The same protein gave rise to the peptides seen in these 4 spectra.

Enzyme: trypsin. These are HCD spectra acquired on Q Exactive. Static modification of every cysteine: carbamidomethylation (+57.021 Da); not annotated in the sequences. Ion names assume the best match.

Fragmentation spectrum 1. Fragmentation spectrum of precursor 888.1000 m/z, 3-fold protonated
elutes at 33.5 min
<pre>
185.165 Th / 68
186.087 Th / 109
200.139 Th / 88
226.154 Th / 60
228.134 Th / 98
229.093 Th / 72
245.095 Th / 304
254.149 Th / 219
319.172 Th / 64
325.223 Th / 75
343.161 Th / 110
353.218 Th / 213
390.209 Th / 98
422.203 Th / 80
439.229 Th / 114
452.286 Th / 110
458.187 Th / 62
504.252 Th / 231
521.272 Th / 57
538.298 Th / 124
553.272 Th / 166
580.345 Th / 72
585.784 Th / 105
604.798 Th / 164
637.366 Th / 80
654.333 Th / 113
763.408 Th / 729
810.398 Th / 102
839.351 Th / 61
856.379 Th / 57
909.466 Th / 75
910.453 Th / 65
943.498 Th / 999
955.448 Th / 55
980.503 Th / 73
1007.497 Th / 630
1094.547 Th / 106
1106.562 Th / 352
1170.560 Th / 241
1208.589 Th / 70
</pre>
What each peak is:
186.087,b2+
200.139,int. VQ-CO
228.134,int. VQ
229.093,int. NN
245.095,int. PM[+15.9949]
254.149,int. PGV
319.172,y3+
343.161,int. VQD
353.218,int. PGVV
390.209,y4+
422.203,b5-NH3+
439.229,b5+
452.286,int. PGVVV
458.187,int. VQDD
504.252,y9++
521.272,b6-NH3+
538.298,b6+
553.272,y5+
580.345,int. PGVVVQ
585.784,y10++
637.366,b7+
763.408,y7+
943.498,y9-CH4SO+
1007.497,y9+
1094.547,b11+
1106.562,y10-CH4SO+
1170.560,y10+
Sequence: NAPGVVVQDDVANNVYPM[+15.9949]PIYASGR (confident)

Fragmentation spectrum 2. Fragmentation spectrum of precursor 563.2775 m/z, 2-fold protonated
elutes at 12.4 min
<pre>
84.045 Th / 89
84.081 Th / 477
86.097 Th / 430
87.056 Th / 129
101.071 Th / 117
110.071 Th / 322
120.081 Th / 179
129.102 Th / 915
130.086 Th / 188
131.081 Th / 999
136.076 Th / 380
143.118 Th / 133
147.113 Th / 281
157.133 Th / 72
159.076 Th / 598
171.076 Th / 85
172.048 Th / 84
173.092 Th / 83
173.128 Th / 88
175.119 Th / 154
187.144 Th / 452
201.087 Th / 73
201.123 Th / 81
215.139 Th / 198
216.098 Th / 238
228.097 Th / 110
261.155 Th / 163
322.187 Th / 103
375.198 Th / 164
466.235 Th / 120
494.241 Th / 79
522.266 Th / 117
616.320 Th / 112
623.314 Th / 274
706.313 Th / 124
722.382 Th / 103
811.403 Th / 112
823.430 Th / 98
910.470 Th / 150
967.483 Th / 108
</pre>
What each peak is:
84.081,imm. K-NH3
87.056,imm. N
120.081,imm. F
129.102,y1-H2O+
130.086,y1-NH3+
131.081,a2+
147.113,y1+
159.076,b2+
173.128,int. TV-CO
201.123,int. TV
216.098,b3+
261.155,y2+
375.198,y3+
522.266,y4+
623.314,y5+
722.382,y6+
823.430,y7+
910.470,y8+
967.483,y9+
Sequence: SAGSTVTFNNK (probable)

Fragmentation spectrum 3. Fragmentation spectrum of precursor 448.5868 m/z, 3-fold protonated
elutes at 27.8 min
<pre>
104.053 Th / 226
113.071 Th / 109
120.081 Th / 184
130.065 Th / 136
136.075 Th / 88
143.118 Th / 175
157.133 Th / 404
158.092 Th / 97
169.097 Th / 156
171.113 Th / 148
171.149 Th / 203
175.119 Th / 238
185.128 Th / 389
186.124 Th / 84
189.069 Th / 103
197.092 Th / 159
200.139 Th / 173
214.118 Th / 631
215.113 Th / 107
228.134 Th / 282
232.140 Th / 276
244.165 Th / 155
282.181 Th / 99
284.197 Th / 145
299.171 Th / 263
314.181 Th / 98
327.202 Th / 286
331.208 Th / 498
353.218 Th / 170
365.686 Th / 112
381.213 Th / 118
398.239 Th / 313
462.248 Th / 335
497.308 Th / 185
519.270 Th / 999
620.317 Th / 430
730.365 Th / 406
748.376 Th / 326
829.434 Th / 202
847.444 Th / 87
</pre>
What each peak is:
104.053,imm. M
143.118,int. AV-CO
157.133,int. LA-CO
158.092,y1-NH3+
171.113,int. AV
175.119,y1+
185.128,int. LA
186.124,a2+
189.069,int. GM
197.092,b2-NH3+
200.139,int. NL-CO
214.118,b2+
215.113,y2-NH3+
228.134,int. NL
232.140,y2+
284.197,int. LAV
299.171,int. NLA
314.181,y3-NH3+
327.202,b3+
331.208,y3+
365.686,y8-H2O++
381.213,b4-NH3+
398.239,b4+
462.248,y4+
497.308,b5+
519.270,y5+
620.317,y6+
730.365,y8-H2O+
748.376,y8+
829.434,y9-H2O+
847.444,y9+
Sequence: VNLAVVGATGMVGR (confident)

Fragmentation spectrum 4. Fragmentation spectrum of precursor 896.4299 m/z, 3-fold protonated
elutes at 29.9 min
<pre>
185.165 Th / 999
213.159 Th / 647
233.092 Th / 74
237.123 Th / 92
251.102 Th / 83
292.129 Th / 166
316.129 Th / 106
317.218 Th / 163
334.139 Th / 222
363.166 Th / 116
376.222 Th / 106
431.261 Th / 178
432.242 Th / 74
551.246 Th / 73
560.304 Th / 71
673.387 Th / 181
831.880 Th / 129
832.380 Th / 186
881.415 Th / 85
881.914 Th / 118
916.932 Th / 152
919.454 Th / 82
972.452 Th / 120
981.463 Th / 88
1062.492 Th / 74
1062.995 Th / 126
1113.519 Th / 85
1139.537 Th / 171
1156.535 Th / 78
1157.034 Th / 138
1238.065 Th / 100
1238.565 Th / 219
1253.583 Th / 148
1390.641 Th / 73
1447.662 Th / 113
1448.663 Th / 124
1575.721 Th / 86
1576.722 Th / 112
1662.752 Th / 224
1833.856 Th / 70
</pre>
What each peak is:
185.165,a2+
213.159,b2+
233.092,int. YS-H2O
251.102,int. YS
292.129,int. YQ
317.218,y3+
363.166,int. YQA
376.222,b3+
431.261,y4+
560.304,y5+
673.387,y6+
831.880,y16++
832.380,y16++ iso1
881.415,y17++
881.914,y17++ iso1
916.932,y18++
919.454,y8+
972.452,y19-NH3++
1062.492,y20++
1062.995,y20++ iso1
1139.537,y10+
1156.535,y22++
1157.034,y22++ iso1
1238.065,y23++
1238.565,y23++ iso1
1253.583,y11+
1390.641,y12+
1447.662,y13+
1448.663,y13+ iso1
1575.721,y15+
1576.722,y15+ iso1
1662.752,y16+
Sequence: IVYSTYQAVSGAGHNGYMDLENGLK (confident)

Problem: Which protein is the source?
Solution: Aspartate-semialdehyde dehydrogenase (asd, A3DE16, Acetivibrio thermocellus).

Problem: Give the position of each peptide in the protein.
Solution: VNLAVVGATGMVGR (4-17), SAGSTVTFNNK (41-51), IVYSTYQAVSGAGHNGYMDLENGLK (151-175), NAPGVVVQDDVANNVYPMPIYASGR (260-284).

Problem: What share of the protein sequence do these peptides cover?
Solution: 75 of its 332 residues (23%).